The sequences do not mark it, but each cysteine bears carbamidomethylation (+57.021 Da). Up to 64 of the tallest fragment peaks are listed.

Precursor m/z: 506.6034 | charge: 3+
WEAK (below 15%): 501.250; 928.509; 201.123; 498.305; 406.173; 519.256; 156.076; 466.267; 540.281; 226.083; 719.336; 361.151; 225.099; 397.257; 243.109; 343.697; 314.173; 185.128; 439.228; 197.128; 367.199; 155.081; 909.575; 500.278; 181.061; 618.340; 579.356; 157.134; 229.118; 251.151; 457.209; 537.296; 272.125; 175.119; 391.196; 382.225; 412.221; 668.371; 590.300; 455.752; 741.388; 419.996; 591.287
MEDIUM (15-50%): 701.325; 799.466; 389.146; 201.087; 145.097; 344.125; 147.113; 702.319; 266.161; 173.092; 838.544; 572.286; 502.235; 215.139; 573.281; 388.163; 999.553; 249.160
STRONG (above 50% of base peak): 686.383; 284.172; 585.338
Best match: QNYLAEITSTIHK (99%)
Formula: C67H108N18O22
Calculated monoisotopic mass: 1516.7886 Da
Precursor error: -0.1 ppm
Matched intensity: 72%
Cleavages seen: 11 of 12
Fragment annotation: 147.113 is y1+; 284.172 is y2+; 397.257 is y3+; 498.305 is y4+; 585.338 is y5+; 686.383 is y6+; 343.697 is y6++; 799.466 is y7+; 928.509 is y8+; 999.553 is y9+; 500.278 is y9++; 243.109 is b2+; 406.173 is b3+; 519.256 is b4+; 719.336 is b6+; 266.161 is y2-H2O+; 668.371 is y6-H2O+; 455.752 is y8-H2O++; 225.099 is b2-H2O+; 226.083 is b2-NH3+; 388.163 is b3-H2O+; 389.146 is b3-NH3+; 501.250 is b4-H2O+; 502.235 is b4-NH3+; 572.286 is b5-H2O+; 701.325 is b6-H2O+; 157.134 is internal-LA-CO; 173.092 is internal-AE-CO; 185.128 is internal-LA; 197.128 is internal-IT-H2O; 201.087 is internal-AE; 215.139 is internal-IT; 251.151 is internal-IH; 314.173 is internal-LAE; 391.196 is internal-NYL; 439.228 is internal-STIH

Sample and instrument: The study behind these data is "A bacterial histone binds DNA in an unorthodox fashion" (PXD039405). Sample details: organism: Bdellovibrio bacteriovorus; material: cells; extract: whole cell extract; method: Q Exactive, HCD, 120 min gradient. For digestion, trypsin was used. Fragmented by HCD.